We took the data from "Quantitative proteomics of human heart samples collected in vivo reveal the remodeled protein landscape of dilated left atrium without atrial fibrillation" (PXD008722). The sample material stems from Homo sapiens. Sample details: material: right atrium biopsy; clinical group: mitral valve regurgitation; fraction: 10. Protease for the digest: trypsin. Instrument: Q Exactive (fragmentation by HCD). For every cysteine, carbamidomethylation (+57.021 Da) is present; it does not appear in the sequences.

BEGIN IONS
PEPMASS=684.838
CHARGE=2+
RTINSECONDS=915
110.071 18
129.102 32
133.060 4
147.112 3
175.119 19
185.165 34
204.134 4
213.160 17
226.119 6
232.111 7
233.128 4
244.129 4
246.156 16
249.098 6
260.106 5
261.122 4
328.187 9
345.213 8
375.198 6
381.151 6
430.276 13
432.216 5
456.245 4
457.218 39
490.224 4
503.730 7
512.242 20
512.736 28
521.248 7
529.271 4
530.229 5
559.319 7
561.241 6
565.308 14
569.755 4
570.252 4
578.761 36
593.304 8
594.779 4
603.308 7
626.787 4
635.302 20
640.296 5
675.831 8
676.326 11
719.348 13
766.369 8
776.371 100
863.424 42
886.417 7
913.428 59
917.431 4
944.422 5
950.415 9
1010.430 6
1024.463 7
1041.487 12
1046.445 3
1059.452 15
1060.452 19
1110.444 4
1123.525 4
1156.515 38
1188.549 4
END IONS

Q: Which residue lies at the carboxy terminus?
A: Arginine, i.e. R.

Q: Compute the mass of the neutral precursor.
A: Neutral mass = 2 × (m/z − 1.00728) = 1367.661 Da.

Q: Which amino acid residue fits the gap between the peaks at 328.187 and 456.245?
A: Taking the difference yields 128.058, in agreement with glutamine (Q), residue mass 128.059.

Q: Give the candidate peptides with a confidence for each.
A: VIDQHGCEAIAR
P(correct): 0.99

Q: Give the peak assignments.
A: 110.071: Imm-H; 175.119: y1+; 185.165: a2+; 213.160: b2+; 246.156: y2+; 328.187: b3+; 381.151: int DQH; 430.276: y4+; 456.245: b4+; 457.218: y8++; 512.242: y9-H2O++; 512.736: y9-NH3++; 521.248: y9++; 559.319: y5+; 565.308: a5+; 569.755: y10-H2O++; 570.252: y10-NH3++; 578.761: y10++; 593.304: b5+; 626.787: y11-NH3++; 635.302: y11++; 675.831: prec-H2O++; 676.326: prec-NH3++; 719.348: y6+; 776.371: y7+; 913.428: y8+; 1010.430: b9+; 1024.463: y9-NH3+; 1041.487: y9+; 1123.525: b10+; 1156.515: y10+

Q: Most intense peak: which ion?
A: The peak at m/z 776.371 comes from y7+, that is, the last 7 residues (GCEAIAR), charge 1+.

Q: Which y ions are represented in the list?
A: y1, y2, y4, y5, y6, y7, y8, y9, y10 and y11.

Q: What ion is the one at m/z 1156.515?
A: The annotation at m/z 1156.515 is y10+, which stands for the last 10 residues (DQHGCEAIAR), charge 1+.

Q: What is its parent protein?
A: RILP-like protein 1 (RILPL1, Q5EBL4), residues 41 to 52.